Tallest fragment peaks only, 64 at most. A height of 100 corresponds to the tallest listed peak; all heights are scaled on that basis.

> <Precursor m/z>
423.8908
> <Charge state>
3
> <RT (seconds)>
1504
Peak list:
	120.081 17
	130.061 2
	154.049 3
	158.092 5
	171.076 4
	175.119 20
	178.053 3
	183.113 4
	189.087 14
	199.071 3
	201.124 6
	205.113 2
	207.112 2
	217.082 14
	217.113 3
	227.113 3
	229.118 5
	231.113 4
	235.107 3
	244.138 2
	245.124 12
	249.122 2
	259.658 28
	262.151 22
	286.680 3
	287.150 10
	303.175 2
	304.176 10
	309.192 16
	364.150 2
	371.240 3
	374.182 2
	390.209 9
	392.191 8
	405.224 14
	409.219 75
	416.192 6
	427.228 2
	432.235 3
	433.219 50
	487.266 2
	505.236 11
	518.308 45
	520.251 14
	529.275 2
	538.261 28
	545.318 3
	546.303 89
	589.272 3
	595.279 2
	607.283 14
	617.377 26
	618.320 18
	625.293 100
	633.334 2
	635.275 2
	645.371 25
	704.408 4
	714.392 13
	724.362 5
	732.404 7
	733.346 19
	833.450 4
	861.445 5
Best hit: FRELVSEFSR (almost certain, 99%)
Precursor mass error: -0.6 ppm; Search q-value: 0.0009; From protein: Receptor tyrosine-protein kinase erbB-2 (ERBB2, P04626); Protein's organism: Homo sapiens; Stretches of unproven order: F1-R2
Assigned peaks: 120.081 Imm-F, 158.092 y1-NH3, 175.119 y1, 189.087 int(SE-CO), 199.071 int(SE-H2O), 205.113 y3^2+, 207.112 int(FS-CO), 217.082 int(SE), 217.113 b3^2+, 235.107 int(FS), 244.138 y2-H2O, 245.124 y2-NH3, 262.151 y2, 287.150 b2-NH3, 304.176 b2, 364.150 int(SEF), 392.191 y3-NH3, 405.224 a3, 409.219 y3, 416.192 b3-NH3, 433.219 b3, 518.308 a4, 520.251 y4-H2O, 529.275 b4-NH3, 538.261 y4, 546.303 b4, 607.283 y5-H2O, 617.377 a5, 625.293 y5, 645.371 b5, 704.408 a6, 714.392 b6-H2O, 724.362 y6, 732.404 b6, 833.450 a7, 861.445 b7

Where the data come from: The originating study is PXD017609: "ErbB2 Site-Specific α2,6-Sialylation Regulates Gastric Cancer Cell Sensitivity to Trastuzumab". Biological source: Homo sapiens. Sample conditions: material: ErbB2 immunoprecipitate, gel band. Proteins were subjected to digestion with trypsin. Peptides were fragmented with HCD and the spectra were recorded on Orbitrap Fusion.